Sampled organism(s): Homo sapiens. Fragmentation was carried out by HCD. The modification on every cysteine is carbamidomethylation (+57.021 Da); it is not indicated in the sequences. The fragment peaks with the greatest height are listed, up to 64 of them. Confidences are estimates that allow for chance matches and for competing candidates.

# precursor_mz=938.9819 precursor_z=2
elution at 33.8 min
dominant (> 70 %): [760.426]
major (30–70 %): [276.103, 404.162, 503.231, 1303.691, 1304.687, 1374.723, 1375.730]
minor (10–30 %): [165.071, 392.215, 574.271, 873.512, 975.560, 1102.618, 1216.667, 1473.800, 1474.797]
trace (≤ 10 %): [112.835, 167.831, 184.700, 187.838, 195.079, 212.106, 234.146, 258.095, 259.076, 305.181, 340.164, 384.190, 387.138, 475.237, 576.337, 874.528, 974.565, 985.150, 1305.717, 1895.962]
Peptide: M(+15.99)QQVASNGATLPSALSASK
Assignment confidence: confident, 99%
PTMs: oxidation on M1 | Formula: C77H133N23O29S | Mass error: +7.0 ppm | Share of listed intensity explained: 87% | From protein: BAR/IMD domain-containing adapter protein 2 (BAIAP2, Q9UQB8) | Protein positions: 244-262
Annotation: b2-64 at 212.106; y2 at 234.146; b2-18 at 258.095; b2-17 at 259.076; b2 at 276.103; y3 at 305.181; b3-64 at 340.164; b3-17 at 387.138; y4 at 392.215; b3 at 404.162; a4 at 475.237; b4 at 503.231; b5 at 574.271; y6 at 576.337; y8 at 760.426; y9 at 873.512; y10 at 974.565; y12 at 1102.618; y13 at 1216.667; y14 at 1303.691; y14 M+1 at 1304.687; y15 at 1374.723; y15 M+1 at 1375.730; y16 at 1473.800; y16 M+1 at 1474.797